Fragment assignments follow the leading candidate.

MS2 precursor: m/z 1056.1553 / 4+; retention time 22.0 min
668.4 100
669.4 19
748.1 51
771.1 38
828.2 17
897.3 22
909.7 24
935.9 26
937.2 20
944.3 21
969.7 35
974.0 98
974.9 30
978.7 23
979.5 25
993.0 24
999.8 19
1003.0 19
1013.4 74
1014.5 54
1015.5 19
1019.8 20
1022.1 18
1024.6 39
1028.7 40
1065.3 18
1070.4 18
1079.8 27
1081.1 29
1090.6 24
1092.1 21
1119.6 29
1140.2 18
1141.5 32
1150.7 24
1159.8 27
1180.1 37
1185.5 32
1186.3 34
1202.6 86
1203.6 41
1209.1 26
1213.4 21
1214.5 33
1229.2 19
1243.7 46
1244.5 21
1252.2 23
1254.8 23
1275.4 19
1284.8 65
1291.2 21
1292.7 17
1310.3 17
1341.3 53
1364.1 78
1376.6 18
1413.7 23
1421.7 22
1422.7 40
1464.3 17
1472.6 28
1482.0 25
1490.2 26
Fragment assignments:
- 668.4: y5
- 897.3: y7
- 1243.7: y9
- 771.1: y11 2+
- 993.0: y15 2+
- 1028.7: y16 2+
- 1202.6: y19 2+
- 1364.1: y21 2+
- 1421.7: y22 2+
- 1013.4: b8
- 1141.5: b9
- 748.1: b12 2+
- 1341.3: b22 2+
- 1185.5: b28 3+
- 909.7: b14 2+ or y21 3+
- 669.4: y5 iso1
- 1014.5: b8 iso1
- 1244.5: y9 iso1
Proposed sequence: TLDHDRC[+57.0215]DQHTDC[+57.0215]YSC[+57.0215]TANTNDC[+57.0215]HWC[+57.0215]NDHC[+57.0215]VPR picked at isotope +1
Match confidence: moderate
Not ruled out: TLDHDRC[+57.0215]DQHTDC[+57.0215]YSC[+57.0215]TAN[+0.9840]TNDC[+57.0215]HWC[+57.0215]NDHC[+57.0215]VPR - very low
The 1 Da shift has two readings: isotope or deamidation.

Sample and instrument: This one is from Homo sapiens. Conditions of this sample: material: blood plasma, immunodepleted of 14 abundant proteins. The protein sample was treated with trypsin for digestion. Precursors were fragmented using CID; instrument: LTQ Orbitrap Elite. Low-resolution MS/MS; allow 0.5 m/z on fragment masses.